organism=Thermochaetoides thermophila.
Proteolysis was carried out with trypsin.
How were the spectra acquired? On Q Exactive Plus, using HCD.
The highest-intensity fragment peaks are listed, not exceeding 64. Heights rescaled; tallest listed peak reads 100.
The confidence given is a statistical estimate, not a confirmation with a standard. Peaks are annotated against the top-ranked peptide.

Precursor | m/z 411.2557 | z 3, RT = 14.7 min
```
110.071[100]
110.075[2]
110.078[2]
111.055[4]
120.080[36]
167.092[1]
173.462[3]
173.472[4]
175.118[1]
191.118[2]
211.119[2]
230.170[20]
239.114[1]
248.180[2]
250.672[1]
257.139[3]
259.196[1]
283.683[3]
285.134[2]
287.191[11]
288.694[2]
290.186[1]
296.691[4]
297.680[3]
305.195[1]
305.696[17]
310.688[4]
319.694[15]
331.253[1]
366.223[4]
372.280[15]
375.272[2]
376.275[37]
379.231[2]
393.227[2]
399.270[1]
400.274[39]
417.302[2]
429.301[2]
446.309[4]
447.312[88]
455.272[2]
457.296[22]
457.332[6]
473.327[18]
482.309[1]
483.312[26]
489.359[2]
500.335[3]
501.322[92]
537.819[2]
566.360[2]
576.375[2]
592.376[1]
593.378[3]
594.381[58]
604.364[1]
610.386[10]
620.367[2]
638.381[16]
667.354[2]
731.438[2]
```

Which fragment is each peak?
imm H	110.071
b3	501.322
y2	447.312
y3	594.381
b2	400.274
y1	376.275
imm F	120.080
b3-H2O	483.312
intact tag	230.170
a3	473.327
b4	638.381
a2	372.280
b4(2+)	319.694
b1	287.191
a4	610.386
b4-H2O(2+)	310.688
y4(2+)	366.223
int HF-CO	257.139
int HF	285.134
y4	731.438
b5(2+)	393.227
b4-H2O	620.367
y2-H2O	429.301
int TH-CO	211.119
int TH	239.114
a1	259.196

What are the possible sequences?
[TMT6plex]-GLTHFAK[TMT6plex] - confident

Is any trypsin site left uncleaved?
No missed sites.

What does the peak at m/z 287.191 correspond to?
For m/z 287.191, the assignment is b1: the first residue (G), charge 1+.

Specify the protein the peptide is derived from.
Helicase-like protein (CTHT_0012690, G0S184, Chaetomium thermophilum), residues 393 to 399.

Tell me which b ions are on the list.
b1, b2, b3, b4 and b5.